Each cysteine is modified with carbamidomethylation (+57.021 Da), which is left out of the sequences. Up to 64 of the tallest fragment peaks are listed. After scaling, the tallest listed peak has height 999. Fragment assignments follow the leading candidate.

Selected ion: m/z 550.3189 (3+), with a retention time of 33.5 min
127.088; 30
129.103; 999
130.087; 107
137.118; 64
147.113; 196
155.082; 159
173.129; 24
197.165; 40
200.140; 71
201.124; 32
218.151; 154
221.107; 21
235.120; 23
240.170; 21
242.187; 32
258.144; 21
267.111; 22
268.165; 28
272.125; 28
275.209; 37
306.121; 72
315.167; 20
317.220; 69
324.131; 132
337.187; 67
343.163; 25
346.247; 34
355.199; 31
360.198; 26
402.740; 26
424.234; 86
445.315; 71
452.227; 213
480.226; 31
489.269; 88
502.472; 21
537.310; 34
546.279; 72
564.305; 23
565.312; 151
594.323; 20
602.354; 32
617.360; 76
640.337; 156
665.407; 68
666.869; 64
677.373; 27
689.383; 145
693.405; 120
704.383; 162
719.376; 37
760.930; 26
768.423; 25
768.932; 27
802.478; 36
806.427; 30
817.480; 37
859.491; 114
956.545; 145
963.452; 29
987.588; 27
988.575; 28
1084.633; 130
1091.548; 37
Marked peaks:
147.113 y1
218.151 y2
317.220 y3
489.269 y5
602.354 y6
689.383 y7
802.478 y8
859.491 y9
956.545 y10
640.337 y13(2+)
704.383 y14(2+)
760.930 y15(2+)
242.187 b2
693.405 b6
666.869 b13(2+)
129.103 y1-H2O
130.087 y1-NH3
200.140 y2-H2O
201.124 y2-NH3
665.407 a6
258.144 int. GLS
268.165 int. PGL
272.125 int. GDV
306.121 int. GEH-H2O
315.167 int. KGE
324.131 int. GEH
343.163 int. GDVA
355.199 int. PGLS
452.227 int. KGEH
Best hit: KIKGEHPGLSIGDVAK
Probability correct: 99%
Modifications: none
Molecular formula: C73H125N21O22
Precursor mass error: +2.5 ppm
Intensity explained: 68%
Bonds covered: 12 of 15
Stretches of unproven order: G4-H6, G12-D13

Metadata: The sample originates from Homo sapiens. Sample conditions: material: cultured colon cancer cells; method: Q Exactive LC-MS/MS. Acquired with HCD fragmentation.